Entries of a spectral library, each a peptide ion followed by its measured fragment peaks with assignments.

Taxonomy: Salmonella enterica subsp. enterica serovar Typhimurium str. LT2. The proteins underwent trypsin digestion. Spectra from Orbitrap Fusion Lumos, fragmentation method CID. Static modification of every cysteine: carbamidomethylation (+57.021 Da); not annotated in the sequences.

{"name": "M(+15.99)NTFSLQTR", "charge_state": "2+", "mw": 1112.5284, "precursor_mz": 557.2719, "x": [150.661, 181.644, 245.059, 262.086, 276.167, 363.133, 387.272, 404.225, 417.727, 427.230, 427.731, 484.281, 492.191, 493.738, 507.246, 510.201, 513.632, 513.966, 516.265, 517.310, 525.272, 528.259, 531.527, 533.309, 533.980, 536.930, 536.965, 539.261, 539.754, 541.970, 542.303, 542.637, 542.932, 543.267, 545.302, 545.642, 545.976, 547.731, 548.266, 549.324, 550.938, 550.972, 551.306, 551.638, 579.224, 604.341, 613.829, 665.027, 670.697, 671.031, 671.366, 672.359, 676.825, 692.307, 707.863, 710.318, 744.425, 751.409, 834.447, 838.377, 852.457, 857.509, 939.426, 985.567], "y": [40, 19, 37, 178, 66, 123, 23, 113, 18, 17, 25, 21, 49, 35, 17, 53, 44, 22, 36, 81, 101, 20, 22, 24, 21, 27, 17, 27, 63, 63, 69, 54, 93, 48, 23, 78, 62, 22, 1000, 22, 19, 40, 57, 29, 20, 243, 17, 20, 34, 66, 43, 17, 18, 18, 21, 35, 31, 299, 162, 55, 185, 39, 22, 53], "ion": ["", "", "b(2)-17", "b(2)", "y(2)", "b(3)", "", "y(3)", "y(7)-18^2", "", "", "", "b(4)-18", "", "", "b(4)", "", "", "", "y(4)", "precursor-64^2", "", "", "", "", "", "", "", "", "", "", "", "", "", "", "", "", "", "precursor-18^2", "", "", "", "", "", "b(5)-18", "y(5)", "", "", "", "", "", "", "", "b(6)-18", "", "b(6)", "", "y(6)", "y(7)-18", "b(7)", "y(7)", "", "b(8)", ""]}
Conf.: 0.99

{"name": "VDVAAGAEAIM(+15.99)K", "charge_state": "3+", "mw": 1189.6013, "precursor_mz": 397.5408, "x": [117.409, 117.539, 121.915, 181.634, 196.657, 216.584, 233.165, 239.639, 240.134, 257.138, 268.811, 283.140, 292.656, 295.154, 310.937, 336.695, 336.716, 338.182, 339.678, 340.665, 341.698, 357.177, 368.189, 369.196, 370.206, 374.204, 376.209, 376.876, 378.224, 378.558, 380.158, 381.141, 382.206, 383.209, 387.900, 388.202, 389.689, 391.209, 391.538, 392.240, 407.233, 437.277, 454.668, 456.245, 470.294, 470.629, 478.270, 478.967, 482.261, 488.759, 495.780, 510.290, 513.266, 515.812, 522.755, 538.801, 539.301, 584.302, 607.312, 694.328, 696.274, 713.348, 1129.249, 1149.798], "y": [37, 40, 38, 113, 56, 47, 56, 54, 95, 57, 51, 102, 255, 109, 53, 171, 63, 135, 79, 133, 59, 182, 102, 110, 60, 130, 86, 61, 139, 149, 297, 153, 74, 229, 644, 1000, 90, 148, 82, 137, 305, 134, 62, 139, 68, 127, 347, 123, 71, 69, 124, 221, 214, 69, 92, 76, 79, 109, 275, 74, 91, 194, 86, 61], "ion": ["", "", "", "", "", "", "", "y(4)^2", "", "", "", "", "", "y(5)-18^2", "", "", "", "", "y(6)^2", "", "", "DVAA internal", "y(7)^2", "", "", "", "precursor-64^3", "", "", "", "", "", "", "", "", "", "", "", "precursor-18^3", "", "y(3)", "", "", "b(5)", "", "", "y(4)", "", "", "y(10)^2", "", "", "b(6)", "", "", "", "", "b(7)", "y(5)", "", "", "b(8)", "", ""]}
Conf.: 0.99

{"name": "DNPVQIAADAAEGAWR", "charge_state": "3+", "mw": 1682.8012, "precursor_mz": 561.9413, "x": [212.067, 309.653, 345.172, 347.204, 361.198, 369.693, 371.193, 380.691, 387.151, 405.211, 426.198, 432.235, 438.204, 458.188, 462.725, 473.723, 489.257, 498.243, 509.241, 510.267, 520.592, 524.757, 529.225, 533.762, 544.288, 550.265, 552.511, 554.257, 565.783, 586.247, 589.277, 589.774, 598.283, 618.299, 626.794, 629.817, 630.325, 642.309, 653.804, 662.313, 665.318, 667.341, 689.336, 718.868, 727.873, 732.356, 738.378, 741.354, 745.830, 746.332, 755.352, 755.853, 760.373, 770.367, 802.874, 809.415, 811.390, 866.903, 875.400, 924.441, 946.436, 995.478, 1066.513, 1323.613], "y": [25, 25, 45, 31, 344, 75, 29, 33, 28, 75, 63, 174, 59, 48, 92, 67, 1000, 566, 140, 76, 23, 46, 215, 673, 40, 39, 31, 100, 26, 35, 30, 37, 522, 530, 212, 47, 50, 70, 25, 408, 30, 425, 387, 42, 297, 23, 146, 34, 24, 74, 112, 127, 54, 37, 29, 100, 25, 53, 77, 77, 41, 71, 48, 30], "ion": ["b(2)-18", "y(5)^2", "y(6)^2", "", "y(2)", "", "IAAD internal", "y(7)^2", "DAAE internal", "", "b(4)", "y(3)", "y(8)^2", "", "", "y(9)^2", "y(4)", "", "y(10)^2", "", "", "", "", "", "", "", "", "b(5)", "y(11)^2", "", "", "", "", "y(5)", "", "y(12)^2", "", "", "", "", "", "b(6)", "y(6)", "y(14)-18^2", "y(14)^2", "", "b(7)", "", "", "", "", "", "y(7)", "", "", "b(8)", "", "", "y(8)", "b(9)", "y(9)", "b(10)", "b(11)", "b(14)"]}
Conf.: 0.99